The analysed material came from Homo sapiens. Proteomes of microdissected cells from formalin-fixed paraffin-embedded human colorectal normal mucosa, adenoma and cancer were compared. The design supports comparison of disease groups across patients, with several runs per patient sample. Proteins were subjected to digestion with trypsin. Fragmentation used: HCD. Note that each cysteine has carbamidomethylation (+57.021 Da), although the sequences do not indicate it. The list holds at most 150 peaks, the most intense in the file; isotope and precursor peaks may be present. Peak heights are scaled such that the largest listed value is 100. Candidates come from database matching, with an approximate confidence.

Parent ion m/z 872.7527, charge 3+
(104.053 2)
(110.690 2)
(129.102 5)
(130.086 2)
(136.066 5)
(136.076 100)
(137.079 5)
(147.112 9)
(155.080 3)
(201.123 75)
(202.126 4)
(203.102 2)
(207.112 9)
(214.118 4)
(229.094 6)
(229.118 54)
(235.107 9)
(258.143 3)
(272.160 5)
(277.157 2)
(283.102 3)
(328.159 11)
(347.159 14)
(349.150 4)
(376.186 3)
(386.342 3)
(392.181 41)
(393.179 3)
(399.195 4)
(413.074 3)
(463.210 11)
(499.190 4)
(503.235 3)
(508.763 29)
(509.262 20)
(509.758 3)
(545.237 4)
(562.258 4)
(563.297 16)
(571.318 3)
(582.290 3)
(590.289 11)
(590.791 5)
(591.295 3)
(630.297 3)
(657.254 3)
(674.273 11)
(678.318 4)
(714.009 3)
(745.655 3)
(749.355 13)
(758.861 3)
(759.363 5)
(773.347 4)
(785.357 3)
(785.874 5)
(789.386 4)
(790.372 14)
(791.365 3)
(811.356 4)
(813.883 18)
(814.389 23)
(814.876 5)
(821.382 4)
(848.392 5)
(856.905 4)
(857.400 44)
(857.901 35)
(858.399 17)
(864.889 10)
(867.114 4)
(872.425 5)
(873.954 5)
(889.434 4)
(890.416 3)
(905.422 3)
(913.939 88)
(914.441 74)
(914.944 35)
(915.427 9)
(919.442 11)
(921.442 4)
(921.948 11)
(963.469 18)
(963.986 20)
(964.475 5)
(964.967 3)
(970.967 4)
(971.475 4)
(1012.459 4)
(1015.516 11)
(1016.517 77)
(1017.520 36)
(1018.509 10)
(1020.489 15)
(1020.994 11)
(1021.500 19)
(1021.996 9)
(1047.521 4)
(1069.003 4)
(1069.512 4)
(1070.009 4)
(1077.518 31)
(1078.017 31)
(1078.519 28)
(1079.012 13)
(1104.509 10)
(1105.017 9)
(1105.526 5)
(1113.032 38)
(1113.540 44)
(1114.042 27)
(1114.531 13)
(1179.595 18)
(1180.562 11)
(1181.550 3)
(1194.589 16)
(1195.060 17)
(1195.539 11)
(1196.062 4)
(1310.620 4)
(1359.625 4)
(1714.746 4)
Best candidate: DLYANNVLSGGTTMYPGIADRMQ[+0.9840]K
Confidence in the match: 99%
Modified residues: deamidation on Q23
Cleavages seen: 16 of 23
Residues whose order the peaks leave open: D1-L2, G11-T13, P16-I18, R21-Q23
Fragment matches: 104.053 -> immonium M, 129.102 -> y1-H2O, 130.086 -> y1-NH3, 136.076 -> immonium Y, 137.079 -> immonium Y M+1, 147.112 -> y1, 155.080 -> int PG, 201.123 -> a2, 202.126 -> a2 M+1, 203.102 -> int TT, 207.112 -> int YA-CO, 214.118 -> int NV, 229.094 -> int NN, 229.118 -> b2, 235.107 -> int YA, 258.143 -> y2-H2O, 277.157 -> int LY, 328.159 -> int NNV, 349.150 -> int YAN, 392.181 -> b3, 399.195 -> int ANNV, 463.210 -> b4, 508.763 -> y9(2+), 509.262 -> y9(2+) M+1, 563.297 -> y4, 590.289 -> y10(2+), 590.791 -> y10(2+) M+1, 591.295 -> y10(2+) M+2, 674.273 -> b6-NH3, 678.318 -> y5, 749.355 -> y6, 773.347 -> b7-NH3, 790.372 -> b7, 813.883 -> y15(2+), 814.389 -> y15(2+) M+1, 848.392 -> y16-H2O(2+), 857.400 -> y16(2+), 857.901 -> y16(2+) M+1, 858.399 -> y16(2+) M+2, 905.422 -> y17-NH3(2+), 913.939 -> y17(2+), 914.441 -> y17(2+) M+1, 914.944 -> y17(2+) M+2, 963.469 -> y18(2+), 1016.517 -> y9, 1017.520 -> y9 M+1, 1020.489 -> y19(2+), 1020.994 -> y19(2+) M+1, 1021.500 -> y19(2+) M+2, 1021.996 -> y19(2+) M+3, 1047.521 -> b10, 1069.003 -> y20-NH3(2+), 1069.512 -> y20-NH3(2+) M+1, 1070.009 -> y20-NH3(2+) M+2, 1077.518 -> y20(2+), 1078.017 -> y20(2+) M+1, 1078.519 -> y20(2+) M+2, 1079.012 -> y20(2+) M+3, 1104.509 -> y21-NH3(2+), 1105.017 -> y21-NH3(2+) M+1, 1105.526 -> y21-NH3(2+) M+2, 1113.032 -> y21(2+), 1113.540 -> y21(2+) M+1, 1114.042 -> y21(2+) M+2, 1179.595 -> y10, 1310.620 -> y11